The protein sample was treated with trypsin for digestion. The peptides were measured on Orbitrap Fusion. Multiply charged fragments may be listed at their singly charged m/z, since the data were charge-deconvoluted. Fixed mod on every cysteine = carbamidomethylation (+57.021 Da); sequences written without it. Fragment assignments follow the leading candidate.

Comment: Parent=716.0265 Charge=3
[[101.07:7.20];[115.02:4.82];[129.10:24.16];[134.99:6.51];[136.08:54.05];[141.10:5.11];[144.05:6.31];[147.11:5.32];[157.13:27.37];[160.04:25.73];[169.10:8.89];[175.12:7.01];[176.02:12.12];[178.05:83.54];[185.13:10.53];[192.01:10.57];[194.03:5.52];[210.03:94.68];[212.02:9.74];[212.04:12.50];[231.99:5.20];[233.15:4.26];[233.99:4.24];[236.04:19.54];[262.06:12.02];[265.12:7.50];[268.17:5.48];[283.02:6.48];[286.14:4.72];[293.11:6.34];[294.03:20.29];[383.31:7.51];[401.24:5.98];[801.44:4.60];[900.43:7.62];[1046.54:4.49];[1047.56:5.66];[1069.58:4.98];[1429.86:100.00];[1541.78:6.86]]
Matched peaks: [(147.11, "y1"), (1069.58, "y8"), (1541.78, "y13"), (185.13, "b2"), (129.10, "y1-H2O"), (157.13, "a2"), (101.07, "imm Q"), (136.08, "imm Y")]
Suggested sequence: ALYEQASAQDWQQRPQVK
P(correct): 60%
Neutral mass: 2145.058 Da